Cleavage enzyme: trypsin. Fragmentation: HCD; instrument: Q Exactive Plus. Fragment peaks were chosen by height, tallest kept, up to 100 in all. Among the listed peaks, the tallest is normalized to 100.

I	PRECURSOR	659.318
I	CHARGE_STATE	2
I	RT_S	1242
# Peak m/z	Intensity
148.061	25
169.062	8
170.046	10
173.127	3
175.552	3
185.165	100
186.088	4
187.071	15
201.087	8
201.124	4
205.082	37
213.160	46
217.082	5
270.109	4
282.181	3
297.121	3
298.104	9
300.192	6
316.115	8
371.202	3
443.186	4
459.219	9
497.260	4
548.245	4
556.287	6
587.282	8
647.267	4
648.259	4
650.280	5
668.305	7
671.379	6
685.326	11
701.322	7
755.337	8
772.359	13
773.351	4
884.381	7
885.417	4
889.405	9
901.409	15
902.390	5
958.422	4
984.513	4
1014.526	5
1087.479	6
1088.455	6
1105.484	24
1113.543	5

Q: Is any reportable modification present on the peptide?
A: Yes, it has a diglycine remnant of ubiquitin on K5.

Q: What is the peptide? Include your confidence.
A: VLSEK[GG]QNAEGE (0.99)

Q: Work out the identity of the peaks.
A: 148.061 [y1], 205.082 [y2], 647.267 [y6], 889.405 [y7], 1105.484 [y9], 213.160 [b2], 300.192 [b3], 671.379 [b5], 984.513 [b8], 1113.543 [b9], 187.071 [y2-18], 316.115 [y3-18], 1087.479 [y9-18], 1088.455 [y9-17], 282.181 [b3-18], 185.165 [a2], 173.127 [int(LS-28)], 186.088 [int(NA)], 201.087 [int(AE)], 201.124 [int(LS)], 217.082 [int(SE)], 371.202 [int(K[GG]Q)], 459.219 [int(SEK[GG])], 556.287 [int(K[GG]QNA)], 587.282 [int(SEK[GG]Q)]

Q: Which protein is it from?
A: rRNA-processing protein UTP23 homolog (UTP23, Q9BRU9), residues 239 to 249.

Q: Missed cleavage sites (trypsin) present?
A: Count: 0.

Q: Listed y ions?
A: y1, y2, y6, y7 and y9.